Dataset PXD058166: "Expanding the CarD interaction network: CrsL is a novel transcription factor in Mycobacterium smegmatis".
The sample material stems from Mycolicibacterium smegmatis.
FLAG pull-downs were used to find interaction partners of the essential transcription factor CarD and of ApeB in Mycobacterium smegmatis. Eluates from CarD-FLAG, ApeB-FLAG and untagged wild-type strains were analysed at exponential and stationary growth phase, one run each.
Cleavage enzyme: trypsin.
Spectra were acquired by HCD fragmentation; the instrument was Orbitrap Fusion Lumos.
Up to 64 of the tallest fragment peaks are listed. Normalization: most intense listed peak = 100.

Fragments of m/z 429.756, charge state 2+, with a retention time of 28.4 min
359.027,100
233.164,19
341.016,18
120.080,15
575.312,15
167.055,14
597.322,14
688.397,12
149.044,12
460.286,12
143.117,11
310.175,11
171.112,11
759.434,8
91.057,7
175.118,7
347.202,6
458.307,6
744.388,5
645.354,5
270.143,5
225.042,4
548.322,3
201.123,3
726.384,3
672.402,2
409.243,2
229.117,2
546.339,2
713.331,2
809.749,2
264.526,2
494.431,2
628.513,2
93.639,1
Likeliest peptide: VALDIATR (confidence 99%)
PTMs: none
Formula: C37H67N11O12
Bonds covered: 6 of 7
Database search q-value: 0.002
Protein's organism: Mycolicibacterium smegmatis
Order not fixed by the main ion series: A6-T7
What each peak is:
y5	575.312
y6	688.397
y4	460.286
a2	143.117
b2	171.112
y7	759.434
y1	175.118
y3	347.202